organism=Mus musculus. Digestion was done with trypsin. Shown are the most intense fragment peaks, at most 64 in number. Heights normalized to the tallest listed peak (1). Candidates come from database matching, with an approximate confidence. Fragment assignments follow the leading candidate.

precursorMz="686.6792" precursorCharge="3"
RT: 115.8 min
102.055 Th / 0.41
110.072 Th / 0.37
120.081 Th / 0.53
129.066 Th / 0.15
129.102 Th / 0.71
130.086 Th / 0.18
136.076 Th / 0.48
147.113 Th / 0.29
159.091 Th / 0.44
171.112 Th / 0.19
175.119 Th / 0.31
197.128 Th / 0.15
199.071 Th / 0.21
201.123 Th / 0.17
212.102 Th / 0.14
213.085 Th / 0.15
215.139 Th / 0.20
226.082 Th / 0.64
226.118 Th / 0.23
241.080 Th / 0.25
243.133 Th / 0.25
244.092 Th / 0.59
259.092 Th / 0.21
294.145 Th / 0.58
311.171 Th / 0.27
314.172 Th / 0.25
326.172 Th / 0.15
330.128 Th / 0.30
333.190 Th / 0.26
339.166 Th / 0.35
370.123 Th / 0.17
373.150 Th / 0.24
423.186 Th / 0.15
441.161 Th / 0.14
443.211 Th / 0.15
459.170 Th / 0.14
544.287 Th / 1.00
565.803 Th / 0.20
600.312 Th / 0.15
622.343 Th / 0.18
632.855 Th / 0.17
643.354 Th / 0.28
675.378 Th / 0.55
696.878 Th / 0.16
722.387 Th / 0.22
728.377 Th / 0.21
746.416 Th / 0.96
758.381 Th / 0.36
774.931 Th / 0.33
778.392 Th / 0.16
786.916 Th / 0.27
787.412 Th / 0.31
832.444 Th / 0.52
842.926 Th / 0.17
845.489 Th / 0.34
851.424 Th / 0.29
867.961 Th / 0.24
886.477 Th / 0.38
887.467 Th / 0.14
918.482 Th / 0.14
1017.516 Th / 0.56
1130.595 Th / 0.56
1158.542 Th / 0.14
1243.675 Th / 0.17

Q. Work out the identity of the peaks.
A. a1 = 102.055, y1-H2O = 129.102, y1-NH3 = 130.086, y1 = 147.113, W immonium = 159.091, internal-VP = 197.128, internal-PN = 212.102, internal-LE-CO = 215.139, b2-H2O = 226.082, internal-EE-H2O = 241.080, internal-LE = 243.133, b2 = 244.092, internal-EE = 259.092, internal-VPN = 311.171, internal-EAI = 314.172, internal-EEA = 330.128, y2 = 333.190, b3-H2O = 339.166, internal-EEAI = 443.211, internal-EEEA = 459.170, y4 = 544.287, y9++ = 565.803, y10++ = 622.343, y5 = 643.354, y12++ = 722.387, y6 = 758.381, y13-NH3++ = 778.392, y13++ = 786.916, y13++ iso1 = 787.412, y14++ = 851.424, y7 = 886.477, y8 = 1017.516, y9 = 1130.595, y10 = 1243.675

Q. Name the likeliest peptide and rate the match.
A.
1) ENLEEEAIIMKDVPNWK [0.99]

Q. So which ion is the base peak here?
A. m/z: 544.287 | Ion: y4 | Description: the last 4 residues (PNWK), charge 1+

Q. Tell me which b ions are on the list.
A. b2.